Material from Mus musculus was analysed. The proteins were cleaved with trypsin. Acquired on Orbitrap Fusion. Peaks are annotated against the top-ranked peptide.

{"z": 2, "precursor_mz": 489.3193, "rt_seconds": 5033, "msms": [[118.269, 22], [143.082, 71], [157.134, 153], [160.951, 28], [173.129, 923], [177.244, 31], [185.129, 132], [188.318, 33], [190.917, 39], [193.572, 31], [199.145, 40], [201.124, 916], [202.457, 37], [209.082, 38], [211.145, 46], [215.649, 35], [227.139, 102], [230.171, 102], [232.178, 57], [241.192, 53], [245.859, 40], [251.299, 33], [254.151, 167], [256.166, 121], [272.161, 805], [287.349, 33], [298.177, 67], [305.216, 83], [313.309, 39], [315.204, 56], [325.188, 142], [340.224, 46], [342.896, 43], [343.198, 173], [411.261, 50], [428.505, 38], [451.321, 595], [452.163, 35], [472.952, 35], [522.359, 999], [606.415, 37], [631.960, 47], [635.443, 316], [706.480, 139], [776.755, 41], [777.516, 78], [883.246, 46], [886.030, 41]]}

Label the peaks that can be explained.
522.359	y2
173.129	a2
201.124	b2
272.161	b3
451.321	y1
635.443	y3
343.198	b4
254.151	b3-18
157.134	internal LA-28
325.188	b4-18
706.480	y4
185.129	internal LA
256.166	internal LAA
305.216	intact tag
777.516	y5
143.082	internal AA
315.204	a4

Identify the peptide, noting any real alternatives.
SLAALAK(tmtpro), good

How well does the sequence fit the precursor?
The calculated m/z equals 489.3194; accordingly, the error equals -0.1 ppm.

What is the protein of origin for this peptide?
Large ribosomal subunit protein bL20m (Mrpl20, Q9CQL4), residues 115 to 121.

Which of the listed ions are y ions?
y1, y2, y3, y4 and y5.